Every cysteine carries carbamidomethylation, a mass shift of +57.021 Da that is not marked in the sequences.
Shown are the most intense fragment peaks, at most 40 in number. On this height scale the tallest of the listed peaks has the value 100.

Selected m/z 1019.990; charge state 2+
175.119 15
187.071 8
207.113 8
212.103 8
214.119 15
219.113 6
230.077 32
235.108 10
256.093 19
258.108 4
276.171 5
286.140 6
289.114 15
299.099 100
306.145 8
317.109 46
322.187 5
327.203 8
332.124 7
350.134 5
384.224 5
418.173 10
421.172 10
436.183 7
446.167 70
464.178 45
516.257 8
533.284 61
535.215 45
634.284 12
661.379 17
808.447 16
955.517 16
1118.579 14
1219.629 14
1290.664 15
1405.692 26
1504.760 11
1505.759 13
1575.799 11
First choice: (carb)-ADSFAVDATYFFKPNFR (good, 90%)
PTMs: carbamylation on the N-terminus
Formula: C96H131N23O27
Calculated mass: 2037.9585 Da
Bond coverage: 14 of 16
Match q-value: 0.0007
Source protein: Porin OmpU (ompU, A0ABD4QS01)
Residues: 282-298
Species: Vibrio anguillarum
Neutral mass: 2037.965 Da
Order not shown by the fragments: A1-D2, P14-N15
Fragment annotation:
175.119,y1 +R
322.187,y2 +F
533.284,y4 +PN
661.379,y5 +K
808.447,y6 +F
955.517,y7 +F
1118.579,y8 +Y
1219.629,y9 +T
1290.664,y10 +A
1405.692,y11 +D
1504.760,y12 +V
1575.799,y13 +A
230.077,b2 +(carb)-AD
317.109,b3 +S
464.178,b4 +F
535.215,b5 +A
634.284,b6 +V
516.257,y4-NH3
299.099,b3-H2O
446.167,b4-H2O
289.114,a3
436.183,a4
187.071,int DA
207.113,int SF-CO
212.103,int PN
219.113,int FA
235.108,int SF
276.171,int FK
286.140,int AVD
306.145,int SFA
332.124,int DSF-H2O
350.134,int DSF
421.172,int DSFA
1505.759,y12 isotope

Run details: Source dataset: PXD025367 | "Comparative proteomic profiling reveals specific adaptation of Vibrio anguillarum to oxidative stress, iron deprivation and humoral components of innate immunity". The biological material was derived from Vibrio anguillarum. The protease here was trypsin. Measured on Q Exactive (HCD).